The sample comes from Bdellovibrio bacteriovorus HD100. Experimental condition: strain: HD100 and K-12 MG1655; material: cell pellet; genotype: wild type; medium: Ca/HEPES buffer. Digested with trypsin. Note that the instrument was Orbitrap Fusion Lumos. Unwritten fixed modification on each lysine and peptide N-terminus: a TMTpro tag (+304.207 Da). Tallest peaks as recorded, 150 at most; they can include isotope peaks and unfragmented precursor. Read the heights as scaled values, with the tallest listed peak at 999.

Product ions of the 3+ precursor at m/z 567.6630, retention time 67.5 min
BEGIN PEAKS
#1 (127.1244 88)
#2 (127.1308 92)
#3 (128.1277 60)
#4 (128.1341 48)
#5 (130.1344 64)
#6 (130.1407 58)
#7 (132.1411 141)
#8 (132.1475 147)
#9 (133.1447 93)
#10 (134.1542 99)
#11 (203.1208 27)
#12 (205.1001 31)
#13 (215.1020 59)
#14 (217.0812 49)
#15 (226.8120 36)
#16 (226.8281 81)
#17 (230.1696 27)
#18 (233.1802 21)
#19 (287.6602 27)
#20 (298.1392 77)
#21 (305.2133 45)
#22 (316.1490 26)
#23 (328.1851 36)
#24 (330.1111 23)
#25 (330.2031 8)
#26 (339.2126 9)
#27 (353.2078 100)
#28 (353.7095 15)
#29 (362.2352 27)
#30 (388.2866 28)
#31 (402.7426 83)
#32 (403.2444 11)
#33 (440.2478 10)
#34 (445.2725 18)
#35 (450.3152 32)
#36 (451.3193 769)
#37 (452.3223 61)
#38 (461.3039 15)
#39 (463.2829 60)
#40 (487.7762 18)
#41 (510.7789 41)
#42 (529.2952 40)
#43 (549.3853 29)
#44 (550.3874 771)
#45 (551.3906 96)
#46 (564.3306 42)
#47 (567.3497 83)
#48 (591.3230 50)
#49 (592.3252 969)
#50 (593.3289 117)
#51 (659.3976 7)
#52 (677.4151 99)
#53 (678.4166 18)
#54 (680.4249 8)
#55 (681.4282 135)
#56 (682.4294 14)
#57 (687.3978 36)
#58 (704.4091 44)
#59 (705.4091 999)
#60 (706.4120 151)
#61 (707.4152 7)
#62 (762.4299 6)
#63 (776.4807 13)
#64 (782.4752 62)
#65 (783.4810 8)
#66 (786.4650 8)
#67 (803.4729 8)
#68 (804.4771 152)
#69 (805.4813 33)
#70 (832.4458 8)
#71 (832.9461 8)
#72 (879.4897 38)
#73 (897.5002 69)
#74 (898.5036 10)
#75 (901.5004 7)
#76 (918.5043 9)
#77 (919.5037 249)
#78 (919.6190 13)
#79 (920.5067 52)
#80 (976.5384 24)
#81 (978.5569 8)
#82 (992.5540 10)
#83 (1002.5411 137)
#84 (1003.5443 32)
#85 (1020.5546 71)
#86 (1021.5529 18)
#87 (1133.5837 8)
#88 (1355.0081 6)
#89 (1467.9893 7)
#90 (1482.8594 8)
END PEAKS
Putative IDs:
1. GTEIVDTMVK	99%
Modified residues: only the fixed ones; Monoisotopic mass: 1699.9676 Da; Share of listed intensity explained: 87%; Bonds covered: 9 of 9; Taxon: Bdellovibrio bacteriovorus; Measured neutral mass: 1699.967 Da; Order taken from the database: none
Interpreted peaks: 705.4091 b4 | 592.3252 b3 | 550.3874 y2 | 451.3193 y1 | 919.5037 b6 | 804.4771 b5 | 706.4120 b4 iso1 | 132.1475 tag reporter | 132.1411 tag reporter | 1002.5411 b7-18 | 681.4282 y3 | 593.3289 b3 iso1 | 677.4151 a4 | 134.1542 tag reporter | 551.3906 y2 iso1 | 133.1447 tag reporter | 127.1308 tag reporter | 127.1244 tag reporter | 298.1392 int VDT-18 | 1020.5546 b7 | 897.5002 y5 | 130.1344 tag reporter | 782.4752 y4 | 452.3223 y1 iso1 | 128.1277 tag reporter | 463.2829 b2 | 215.1020 int VD | 130.1407 tag reporter | 920.5067 b6 iso1 | 217.0812 int DT | 128.1341 tag reporter | 305.2133 cleaved tag | 564.3306 a3 | 879.4897 y5-18 | 328.1851 int IVD | 687.3978 b4-18 | 805.4813 b5 iso1 | 1003.5443 b7-18 iso1 | 362.2352 b1 | 316.1490 int VDT | 445.2725 b2-18 | 1021.5529 b7 iso1 | 678.4166 a4 iso1 | 682.4294 y3 iso1 | 776.4807 a5 | 440.2478 y5-18^2 | 992.5540 a7 | 898.5036 y5 iso1 | 786.4650 b5-18 | 978.5569 y6-18 | 783.4810 y4 iso1 | 1133.5837 b8-18 | 707.4152 b4 iso2 | 901.5004 b6-18